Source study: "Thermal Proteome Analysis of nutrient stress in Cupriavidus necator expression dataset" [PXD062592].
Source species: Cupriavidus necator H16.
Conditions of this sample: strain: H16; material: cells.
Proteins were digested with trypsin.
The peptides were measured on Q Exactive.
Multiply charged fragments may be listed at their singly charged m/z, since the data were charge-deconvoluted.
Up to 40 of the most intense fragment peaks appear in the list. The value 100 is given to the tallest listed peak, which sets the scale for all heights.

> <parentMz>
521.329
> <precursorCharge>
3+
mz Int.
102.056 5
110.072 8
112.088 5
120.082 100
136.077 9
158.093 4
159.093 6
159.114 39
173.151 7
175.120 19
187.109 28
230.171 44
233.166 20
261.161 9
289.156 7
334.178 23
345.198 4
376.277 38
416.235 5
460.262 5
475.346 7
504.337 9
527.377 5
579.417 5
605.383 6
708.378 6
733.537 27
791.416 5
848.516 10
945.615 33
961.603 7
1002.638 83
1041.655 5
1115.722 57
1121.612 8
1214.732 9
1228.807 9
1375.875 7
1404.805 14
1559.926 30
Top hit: SVFIIGPDK(+229.16)K(+229.16) (tentative); SVFLIGPDK(+229.16)K(+229.16) (tentative)
Ions assigned under the best match: [(120.082, "immonium F"), (159.114, "a2"), (187.109, "b2"), (230.171, "tag ion"), (233.166, "internal-FI-CO"), (261.161, "internal-FI"), (334.178, "b3"), (376.277, "y1"), (733.537, "y2"), (945.615, "y4"), (1002.638, "y5"), (1115.722, "y6"), (1228.807, "y7"), (1375.875, "y8")]